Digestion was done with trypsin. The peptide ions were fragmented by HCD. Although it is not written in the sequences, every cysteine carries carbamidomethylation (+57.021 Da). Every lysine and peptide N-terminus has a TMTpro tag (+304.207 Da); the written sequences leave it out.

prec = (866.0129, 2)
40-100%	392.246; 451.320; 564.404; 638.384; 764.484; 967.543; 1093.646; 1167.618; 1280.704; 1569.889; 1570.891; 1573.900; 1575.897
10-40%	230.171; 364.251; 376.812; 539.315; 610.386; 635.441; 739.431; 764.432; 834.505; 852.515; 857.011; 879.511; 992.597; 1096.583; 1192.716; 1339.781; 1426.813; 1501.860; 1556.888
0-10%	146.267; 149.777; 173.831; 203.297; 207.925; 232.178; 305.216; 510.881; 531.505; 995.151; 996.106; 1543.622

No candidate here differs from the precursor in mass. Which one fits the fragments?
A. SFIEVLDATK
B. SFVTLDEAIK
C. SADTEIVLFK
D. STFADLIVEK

Answer: B, SFVTLDEAIK.

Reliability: confident
Annotation:
451.320 → y1 +K
564.404 → y2 +I
635.441 → y3 +A
764.484 → y4 +E
879.511 → y5 +D
992.597 → y6 +L
1093.646 → y7 +T
1192.716 → y8 +V
1339.781 → y9 +F
392.246 → b1 +S
539.315 → b2 +F
638.384 → b3 +V
739.431 → b4 +T
852.515 → b5 +L
967.543 → b6 +D
1096.583 → b7 +E
1167.618 → b8 +A
1280.704 → b9 +I
834.505 → b5-H2O
364.251 → a1
610.386 → a3
857.011 → prec-H2O^2
305.216 → tag ion